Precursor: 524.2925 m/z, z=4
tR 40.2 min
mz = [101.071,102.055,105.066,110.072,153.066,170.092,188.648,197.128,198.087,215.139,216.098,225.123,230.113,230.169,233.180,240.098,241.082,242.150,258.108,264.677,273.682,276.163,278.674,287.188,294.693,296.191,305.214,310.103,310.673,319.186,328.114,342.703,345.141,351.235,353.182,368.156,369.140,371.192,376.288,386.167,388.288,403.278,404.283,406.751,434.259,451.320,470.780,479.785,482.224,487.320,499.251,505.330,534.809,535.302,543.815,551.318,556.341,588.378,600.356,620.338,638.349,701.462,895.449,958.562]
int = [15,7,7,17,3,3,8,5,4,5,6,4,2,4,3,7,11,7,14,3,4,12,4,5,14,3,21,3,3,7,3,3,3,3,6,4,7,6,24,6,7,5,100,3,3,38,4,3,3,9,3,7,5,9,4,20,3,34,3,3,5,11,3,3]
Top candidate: (tmtpro)-VM(ox)SQEIQEQLHK(tmtpro), 99%
PTMs: a TMTpro tag on the N-terminus, oxidation on M2 and a TMTpro tag on K12; Formula: C78[13C]14H154N20[15N]4O28S; Monoisotopic mass: 2093.1436 Da; Precursor error: -1.3 ppm; Explained intensity: 76%; Backbone bonds with an ion: 9 of 11; Source protein: Cytoplasmic dynein 1 heavy chain 1 (DYNC1H1, Q14204); Position in protein: 3255-3266; Species: Homo sapiens; Observed mass: 2093.141 Da; Order not shown by the fragments: Q4-E5, E8-Q9
Annotation:
451.320	y1 +K(tmtpro)
588.378	y2 +H
294.693	y2²⁺
701.462	y3 +L
351.235	y3²⁺
958.562	y5 +EQ
479.785	y5²⁺
543.815	y6²⁺ +Q
600.356	y7²⁺ +I
404.283	b1 +(tmtpro)-V
551.318	b2 +M(ox)
638.349	b3 +S
895.449	b5 +QE
406.751	y4-NH3²⁺
470.780	y5-H2O²⁺
534.809	y6-H2O²⁺
535.302	y6-NH3²⁺
487.320	b2-CH4SO
620.338	b3-H2O
376.288	a1
198.087	internal-SQ-H2O
216.098	internal-SQ
230.113	internal-QE-CO
240.098	internal-QE-H2O
242.150	internal-IQ
258.108	internal-QE
345.141	internal-SQE
353.182	internal-QEI-H2O
368.156	internal-QEQ-H2O
371.192	internal-QEI
386.167	internal-QEQ
499.251	internal-QEIQ
101.071	imm(Q)
102.055	imm(E)
110.072	imm(H)
305.214	intact tag

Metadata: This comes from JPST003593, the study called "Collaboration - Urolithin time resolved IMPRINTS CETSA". Source organism: Homo sapiens. HEK293 cells treated, heat-challenged (IMPRINTS-CETSA), soluble proteins digested, TMT16-labelled, pooled and fractionated offline; fractions analysed by LC-MS/MS on a Q Exactive. Experimental condition: strain: HEK293; material: cells; fraction: 8. Protease for the digest: trypsin. The spectra come from Q Exactive, and fragmentation was by HCD.